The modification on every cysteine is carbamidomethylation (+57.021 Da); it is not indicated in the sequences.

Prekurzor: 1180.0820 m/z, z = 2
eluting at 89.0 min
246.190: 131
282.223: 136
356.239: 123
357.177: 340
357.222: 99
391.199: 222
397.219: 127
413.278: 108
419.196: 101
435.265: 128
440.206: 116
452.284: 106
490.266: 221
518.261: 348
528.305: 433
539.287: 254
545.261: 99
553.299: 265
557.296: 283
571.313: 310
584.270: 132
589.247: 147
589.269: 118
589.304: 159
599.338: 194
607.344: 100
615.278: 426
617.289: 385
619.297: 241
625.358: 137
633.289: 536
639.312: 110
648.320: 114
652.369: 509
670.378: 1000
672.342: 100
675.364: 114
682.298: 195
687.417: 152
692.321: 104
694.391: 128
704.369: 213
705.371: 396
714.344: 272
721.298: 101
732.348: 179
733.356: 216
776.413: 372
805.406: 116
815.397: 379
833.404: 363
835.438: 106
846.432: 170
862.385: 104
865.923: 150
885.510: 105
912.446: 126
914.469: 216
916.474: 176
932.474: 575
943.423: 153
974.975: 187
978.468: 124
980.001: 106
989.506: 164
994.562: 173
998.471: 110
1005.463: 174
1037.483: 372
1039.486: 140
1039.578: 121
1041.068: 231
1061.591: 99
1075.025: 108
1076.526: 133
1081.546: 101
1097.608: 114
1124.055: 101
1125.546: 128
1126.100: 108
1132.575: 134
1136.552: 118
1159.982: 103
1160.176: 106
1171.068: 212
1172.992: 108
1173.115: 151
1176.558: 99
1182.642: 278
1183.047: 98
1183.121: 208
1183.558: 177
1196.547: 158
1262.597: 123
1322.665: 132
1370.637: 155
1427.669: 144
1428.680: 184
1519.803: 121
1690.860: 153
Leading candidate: GPTYVDVTVGSFVCTACSGLLR (prob. 90%) / PGTYVDVTVGSFVCTACSGLLR (prob. 5%)
These differ by one swap of neighbours.
PTMs: only the fixed ones | Elemental formula: C102H163N27O33S2 | Mass error: +6.2 ppm | Intensity explained: 36% | Order not shown by the fragments: G1-Y4, C14-T15, C17-R22
Assigned peaks (best match): {"391.199": "a4+", "419.196": "b4+", "490.266": "a5+", "518.261": "b5+", "528.305": "y5-NH3+", "615.278": "b6-H2O+", "633.289": "b6+", "705.371": "y6+", "714.344": "y13++", "732.348": "b7+", "776.413": "y7+", "805.406": "y15-H2O++", "815.397": "b8-H2O+", "833.404": "b8+", "912.446": "y17-H2O++", "914.469": "b9-H2O+", "932.474": "b9+", "989.506": "b10+", "1037.483": "y9+", "1076.526": "b11+", "1136.552": "y10+", "1171.068": "precursor-H2O++", "1322.665": "b13+", "1370.637": "y12+", "1427.669": "y13+", "1428.680": "y13+ isotope"}

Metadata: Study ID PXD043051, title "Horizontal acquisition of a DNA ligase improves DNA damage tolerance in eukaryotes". The sample originates from Adineta vaga. Sample conditions: material: whole animal soluble protein extract. Proteins were subjected to digestion with trypsin. Spectra were acquired on timsTOF Pro.